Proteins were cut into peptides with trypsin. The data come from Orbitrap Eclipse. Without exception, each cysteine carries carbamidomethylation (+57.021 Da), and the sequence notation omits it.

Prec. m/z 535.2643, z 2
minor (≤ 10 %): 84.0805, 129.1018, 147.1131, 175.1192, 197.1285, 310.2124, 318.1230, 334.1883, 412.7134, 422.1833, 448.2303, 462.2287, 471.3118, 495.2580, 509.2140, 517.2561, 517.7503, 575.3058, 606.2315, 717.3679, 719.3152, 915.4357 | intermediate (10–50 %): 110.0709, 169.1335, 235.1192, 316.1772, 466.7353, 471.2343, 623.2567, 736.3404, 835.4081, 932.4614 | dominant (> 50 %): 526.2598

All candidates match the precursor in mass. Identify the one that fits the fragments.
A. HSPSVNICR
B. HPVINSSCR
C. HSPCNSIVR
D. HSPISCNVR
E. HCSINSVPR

Answer: B
The number of matched b and y ions is 4 for A, 10 for B, 3 for C, 3 for D and 3 for E.

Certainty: 0.99
Peaks accounted for: 175.1192 y1, 422.1833 y3, 509.2140 y4, 623.2567 y5, 736.3404 y6, 835.4081 y7, 932.4614 y8, 466.7353 y8^2+, 235.1192 b2, 334.1883 b3, 318.1230 y2-NH3, 606.2315 y5-NH3, 719.3152 y6-NH3, 915.4357 y8-NH3, 316.1772 b3-H2O, 717.3679 b7-H2O, 526.2598 prec-H2O^2+, 169.1335 PV-CO internal, 197.1285 PV internal, 310.2124 PVI internal, 110.0709 imm H